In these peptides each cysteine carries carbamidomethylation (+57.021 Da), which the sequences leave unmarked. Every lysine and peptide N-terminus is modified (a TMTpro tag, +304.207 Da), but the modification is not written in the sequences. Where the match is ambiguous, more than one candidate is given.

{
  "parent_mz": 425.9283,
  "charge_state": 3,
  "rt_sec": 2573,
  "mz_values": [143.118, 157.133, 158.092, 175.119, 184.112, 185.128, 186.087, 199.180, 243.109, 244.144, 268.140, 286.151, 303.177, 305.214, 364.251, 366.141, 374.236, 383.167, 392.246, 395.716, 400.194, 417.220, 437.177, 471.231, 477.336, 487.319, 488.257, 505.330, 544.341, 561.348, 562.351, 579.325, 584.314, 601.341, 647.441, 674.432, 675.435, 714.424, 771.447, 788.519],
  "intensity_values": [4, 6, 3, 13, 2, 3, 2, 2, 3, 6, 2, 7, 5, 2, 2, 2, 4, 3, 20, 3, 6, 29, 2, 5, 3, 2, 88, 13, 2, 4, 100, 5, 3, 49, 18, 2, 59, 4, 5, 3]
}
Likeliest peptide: SLGLLANQR (0.99)
Mods: only the fixed ones; Theoretical neutral mass: 1274.7631 Da; Intensity explained: 92%; Source protein: Syndetin (Vps50, Q8CI71); Position in protein: 154-162; Measured neutral mass: 1274.763 Da; Termini: one end was not made by the enzyme; Residues the ladder does not order: none
Identified fragments: 157.133: internal-LA-CO; 158.092: y1-NH3; 175.119: y1; 185.128: internal-LA; 186.087: internal-AN; 243.109: internal-NQ; 286.151: y2-NH3; 303.177: y2; 305.214: cleaved tag; 364.251: a1; 392.246: b1; 400.194: y3-NH3; 417.220: y3; 471.231: y4-NH3; 477.336: a2; 487.319: b2-H2O; 488.257: y4; 505.330: b2; 544.341: b3-H2O; 562.351: b3; 584.314: y5-NH3; 601.341: y5; 647.441: a4; 675.435: b4; 714.424: y6; 771.447: y7; 788.519: b5

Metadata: Organism of origin: Mus musculus. Recorded for this sample: extract: streptavidin-enriched biotinylated proteins; fraction: fraction 10. Proteins were subjected to digestion with trypsin. Which fragmentation method? HCD.